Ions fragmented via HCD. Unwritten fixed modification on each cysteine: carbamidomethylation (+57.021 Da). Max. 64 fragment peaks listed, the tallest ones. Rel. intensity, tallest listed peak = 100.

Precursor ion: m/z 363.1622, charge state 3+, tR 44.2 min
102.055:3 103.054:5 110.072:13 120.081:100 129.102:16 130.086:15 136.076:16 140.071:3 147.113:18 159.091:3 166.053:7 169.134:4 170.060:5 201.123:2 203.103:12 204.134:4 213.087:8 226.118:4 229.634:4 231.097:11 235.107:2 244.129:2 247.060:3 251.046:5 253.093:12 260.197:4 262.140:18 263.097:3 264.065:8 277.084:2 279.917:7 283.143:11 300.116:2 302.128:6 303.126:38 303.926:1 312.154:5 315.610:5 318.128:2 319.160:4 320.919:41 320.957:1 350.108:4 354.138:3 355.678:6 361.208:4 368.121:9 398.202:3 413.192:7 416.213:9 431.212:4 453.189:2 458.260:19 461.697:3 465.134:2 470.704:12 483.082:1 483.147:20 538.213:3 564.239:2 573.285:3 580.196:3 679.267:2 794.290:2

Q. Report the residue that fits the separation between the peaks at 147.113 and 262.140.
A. Gap 115.027: aspartate (D), residue mass 115.027.

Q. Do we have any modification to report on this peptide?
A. No, nothing to report.

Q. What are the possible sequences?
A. FDDHDPVDK (99%)

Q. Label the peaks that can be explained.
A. {"imm(H)": 110.072, "imm(F)": 120.081, "y1-H2O": 129.102, "y1-NH3": 130.086, "y1": 147.113, "int. DP": 213.087, "y4++": 229.634, "a2": 235.107, "y2-H2O": 244.129, "int. DH": 253.093, "y2": 262.140, "int. DPV": 312.154, "b5++": 315.610, "y6++": 355.678, "y3": 361.208, "int. DDH": 368.121, "y7++": 413.192, "y4": 458.260, "y8-H2O++": 461.697, "y8++": 470.704, "int. DDHD": 483.147, "y5": 573.285}